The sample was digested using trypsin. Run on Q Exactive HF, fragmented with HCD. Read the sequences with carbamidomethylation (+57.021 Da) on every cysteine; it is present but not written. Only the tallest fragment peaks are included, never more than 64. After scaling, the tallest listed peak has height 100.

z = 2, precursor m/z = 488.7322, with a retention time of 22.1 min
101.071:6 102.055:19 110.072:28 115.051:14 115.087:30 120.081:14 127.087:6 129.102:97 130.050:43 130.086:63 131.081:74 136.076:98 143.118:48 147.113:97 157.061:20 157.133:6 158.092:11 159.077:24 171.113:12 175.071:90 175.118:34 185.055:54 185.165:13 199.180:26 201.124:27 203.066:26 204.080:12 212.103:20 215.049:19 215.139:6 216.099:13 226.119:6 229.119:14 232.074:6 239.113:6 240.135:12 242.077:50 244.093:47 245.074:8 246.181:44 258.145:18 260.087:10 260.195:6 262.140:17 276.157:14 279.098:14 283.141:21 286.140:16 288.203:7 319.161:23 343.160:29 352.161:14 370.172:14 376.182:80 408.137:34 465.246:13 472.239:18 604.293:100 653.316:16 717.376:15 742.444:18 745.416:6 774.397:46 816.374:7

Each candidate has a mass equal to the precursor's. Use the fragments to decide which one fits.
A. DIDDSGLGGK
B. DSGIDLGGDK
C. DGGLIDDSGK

Answer: B (DSGIDLGGDK). Matched ions (b and y): 2 for A, 9 for B and 2 for C.

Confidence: very strong, 99%
What each peak is: y1-H2O 129.102 | y1-NH3 130.086 | y1 147.113 | a2 175.071 | b2-H2O 185.055 | b2 203.066 | int(SGI-H2O) 240.135 | b3-H2O 242.077 | int(SGI) 258.145 | b3 260.087 | y2 262.140 | int(GID) 286.140 | y3 319.161 | int(DLGG) 343.160 | y4 376.182 | y5-NH3 472.239 | y6 604.293 | y7 717.376 | y8 774.397